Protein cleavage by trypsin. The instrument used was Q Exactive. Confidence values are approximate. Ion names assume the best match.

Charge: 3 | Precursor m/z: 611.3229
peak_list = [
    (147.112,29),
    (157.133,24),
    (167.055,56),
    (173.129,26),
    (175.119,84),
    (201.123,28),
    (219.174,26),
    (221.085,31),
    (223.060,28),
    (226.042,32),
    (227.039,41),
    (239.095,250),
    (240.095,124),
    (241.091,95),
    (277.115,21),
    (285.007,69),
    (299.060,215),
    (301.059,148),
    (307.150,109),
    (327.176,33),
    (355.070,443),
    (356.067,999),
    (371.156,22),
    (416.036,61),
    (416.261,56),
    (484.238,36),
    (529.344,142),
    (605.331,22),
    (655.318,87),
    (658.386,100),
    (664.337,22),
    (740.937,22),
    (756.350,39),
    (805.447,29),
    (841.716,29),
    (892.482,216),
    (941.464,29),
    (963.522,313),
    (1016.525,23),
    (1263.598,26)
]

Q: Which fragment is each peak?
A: 175.119 y1 +R, 416.261 y3 +IQ, 529.344 y4 +L, 658.386 y5 +E, 805.447 y6 +F, 892.482 y7 +S, 963.522 y8 +A, 756.350 b8, 371.156 int. PSGE, 484.238 int. PSGEL

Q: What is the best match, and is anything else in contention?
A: GSQPSGELLASFELIQR [99%]

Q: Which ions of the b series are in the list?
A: b8.

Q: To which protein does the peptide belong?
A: Dysferlin (DYSF, O75923), residues 1263 to 1279.